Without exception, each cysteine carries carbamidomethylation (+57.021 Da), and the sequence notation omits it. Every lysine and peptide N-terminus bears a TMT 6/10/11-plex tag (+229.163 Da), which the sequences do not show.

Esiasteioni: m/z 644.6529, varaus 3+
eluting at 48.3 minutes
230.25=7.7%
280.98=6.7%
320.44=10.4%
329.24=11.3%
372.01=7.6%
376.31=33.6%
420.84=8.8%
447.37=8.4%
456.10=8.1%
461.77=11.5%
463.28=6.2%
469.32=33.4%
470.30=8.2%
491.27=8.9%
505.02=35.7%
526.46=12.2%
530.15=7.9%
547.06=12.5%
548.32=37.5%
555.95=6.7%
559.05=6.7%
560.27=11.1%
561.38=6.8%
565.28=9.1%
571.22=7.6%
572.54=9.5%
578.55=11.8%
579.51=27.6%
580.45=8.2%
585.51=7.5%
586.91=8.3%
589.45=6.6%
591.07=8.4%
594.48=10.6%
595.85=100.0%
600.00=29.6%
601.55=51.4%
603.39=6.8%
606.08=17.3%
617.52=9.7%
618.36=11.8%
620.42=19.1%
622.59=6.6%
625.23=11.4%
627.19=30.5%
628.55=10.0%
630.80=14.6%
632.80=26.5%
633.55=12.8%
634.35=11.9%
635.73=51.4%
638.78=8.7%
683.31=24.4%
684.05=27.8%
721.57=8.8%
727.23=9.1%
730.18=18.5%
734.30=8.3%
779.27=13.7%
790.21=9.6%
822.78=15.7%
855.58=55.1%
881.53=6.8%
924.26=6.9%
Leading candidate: RT(ph)PEEEFSVGDK
Match probability: 0.95
Mods: phosphorylation on T2 | Chemical formula: C75[13C]8H133N18[15N]2O30P | Share of listed intensity explained: 25% | Backbone bonds with an ion: 7 of 11 | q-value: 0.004 | From protein: Ankyrin repeat domain-containing protein 11 (ANKRD11, Q6UB99) | Position in protein: 1797-1808 | Measured neutral mass: 1930.937 Da | Order not fixed by the main ion series: R1-T2, P3-E5, S8-V9
Peak annotations:
230.25=7.7% [n/a]
280.98=6.7% [n/a]
320.44=10.4% [n/a]
329.24=11.3% [n/a]
372.01=7.6% [n/a]
376.31=33.6% [y(1)]
420.84=8.8% [n/a]
447.37=8.4% [n/a]
456.10=8.1% [n/a]
461.77=11.5% [b(5)^2]
463.28=6.2% [n/a]
469.32=33.4% [b(2)-H3PO4]
470.30=8.2% [b(2)-H3PO4 M+1]
491.27=8.9% [y(2)]
505.02=35.7% [n/a]
526.46=12.2% [b(6)^2]
530.15=7.9% [n/a]
547.06=12.5% [n/a]
548.32=37.5% [y(3)]
555.95=6.7% [n/a]
559.05=6.7% [n/a]
560.27=11.1% [n/a]
561.38=6.8% [n/a]
565.28=9.1% [n/a]
571.22=7.6% [n/a]
572.54=9.5% [n/a]
578.55=11.8% [n/a]
579.51=27.6% [n/a]
580.45=8.2% [n/a]
585.51=7.5% [n/a]
586.91=8.3% [n/a]
589.45=6.6% [n/a]
591.07=8.4% [n/a]
594.48=10.6% [b(8)-H3PO4^2]
595.85=100.0% [n/a]
600.00=29.6% [b(7)^2]
601.55=51.4% [n/a]
603.39=6.8% [n/a]
606.08=17.3% [n/a]
617.52=9.7% [n/a]
618.36=11.8% [n/a]
620.42=19.1% [n/a]
622.59=6.6% [n/a]
625.23=11.4% [n/a]
627.19=30.5% [n/a]
628.55=10.0% [n/a]
630.80=14.6% [n/a]
632.80=26.5% [n/a]
633.55=12.8% [n/a]
634.35=11.9% [n/a]
635.73=51.4% [n/a]
638.78=8.7% [parent-H2O^3]
683.31=24.4% [y(10)^2]
684.05=27.8% [n/a]
721.57=8.8% [b(10)^2]
727.23=9.1% [n/a]
730.18=18.5% [b(11)-H3PO4^2]
734.30=8.3% [y(5)]
779.27=13.7% [n/a]
790.21=9.6% [n/a]
822.78=15.7% [n/a]
855.58=55.1% [n/a]
881.53=6.8% [y(6)]
924.26=6.9% [n/a]

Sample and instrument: Sample origin: Homo sapiens. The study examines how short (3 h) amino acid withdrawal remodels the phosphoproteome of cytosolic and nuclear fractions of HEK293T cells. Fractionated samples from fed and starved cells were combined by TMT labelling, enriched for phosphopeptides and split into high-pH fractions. Recorded for this sample: strain: HEK293T; material: cells; extract: phosphopeptide enrichment (Fe-NTA); fraction: 3. Protease for the digest: trypsin. MS2 spectra: CID, acquired on Orbitrap Fusion Lumos. Low-resolution MS/MS; allow 0.5 m/z on fragment masses.